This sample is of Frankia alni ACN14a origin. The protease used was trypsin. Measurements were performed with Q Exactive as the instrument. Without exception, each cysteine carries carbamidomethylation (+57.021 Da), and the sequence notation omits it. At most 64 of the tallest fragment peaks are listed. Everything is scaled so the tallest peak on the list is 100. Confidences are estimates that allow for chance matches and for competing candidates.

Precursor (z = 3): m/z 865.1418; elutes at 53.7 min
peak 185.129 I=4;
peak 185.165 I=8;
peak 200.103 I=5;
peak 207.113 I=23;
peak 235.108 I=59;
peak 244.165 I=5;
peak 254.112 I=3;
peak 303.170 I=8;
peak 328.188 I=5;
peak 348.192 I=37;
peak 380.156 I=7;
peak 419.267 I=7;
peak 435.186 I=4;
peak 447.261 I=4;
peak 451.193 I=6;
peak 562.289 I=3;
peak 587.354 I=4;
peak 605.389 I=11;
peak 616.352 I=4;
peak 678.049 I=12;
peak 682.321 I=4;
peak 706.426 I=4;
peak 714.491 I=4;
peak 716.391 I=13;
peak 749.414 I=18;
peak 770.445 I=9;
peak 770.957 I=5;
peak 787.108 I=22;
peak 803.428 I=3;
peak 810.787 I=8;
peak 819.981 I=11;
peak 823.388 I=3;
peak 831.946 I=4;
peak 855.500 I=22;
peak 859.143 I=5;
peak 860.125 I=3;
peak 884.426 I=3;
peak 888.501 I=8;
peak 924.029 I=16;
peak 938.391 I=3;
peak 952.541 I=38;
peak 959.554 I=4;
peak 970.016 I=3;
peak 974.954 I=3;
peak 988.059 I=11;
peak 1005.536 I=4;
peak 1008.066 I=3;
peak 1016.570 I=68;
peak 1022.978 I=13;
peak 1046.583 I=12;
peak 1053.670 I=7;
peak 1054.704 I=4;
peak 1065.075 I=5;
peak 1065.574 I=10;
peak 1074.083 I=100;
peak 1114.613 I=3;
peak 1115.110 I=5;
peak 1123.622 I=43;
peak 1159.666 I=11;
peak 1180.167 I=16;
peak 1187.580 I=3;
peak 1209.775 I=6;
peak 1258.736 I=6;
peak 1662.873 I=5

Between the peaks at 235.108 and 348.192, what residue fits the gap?
Difference 113.084, in line with leucine or isoleucine (L/I) (residue mass 113.084).

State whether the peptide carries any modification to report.
No.

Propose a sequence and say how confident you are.
YALVDGAGHAVQSDRPLELVTLIR
How sure: almost certain, 99%
Close rivals: none

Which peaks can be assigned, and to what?
714.491 is y6 | 1053.670 is y9 | 1209.775 is y10 | 605.389 is y10++ | 770.445 is y13++ | 819.981 is y14++ | 855.500 is y15++ | 924.029 is y16++ | 952.541 is y17++ | 988.059 is y18++ | 1016.570 is y19++ | 1074.083 is y20++ | 1123.622 is y21++ | 749.414 is y21+++ | 1180.167 is y22++ | 787.108 is y22+++ | 810.787 is y23+++ | 235.108 is b2 | 348.192 is b3 | 447.261 is b4 | 562.289 is b5 | 884.426 is b9 | 1065.075 is y20-H2O++ | 1065.574 is y20-NH3++ | 1114.613 is y21-H2O++ | 1115.110 is y21-NH3++ | 207.113 is a2 | 419.267 is a4 | 859.143 is p-H2O+++ | 185.129 is int(AL) | 328.188 is int(LVD)
Another precursor seems to contribute: QAAGSAVAYLGDTMVLSATTVSKQPK/3 at m/z 865.46, with 200.103 is b2 | 244.165 is y2 | 587.354 is y5 | 959.554 is y9 | 1046.583 is y10 | 1159.666 is y11 | 1258.736 is y12 | 1662.873 is y16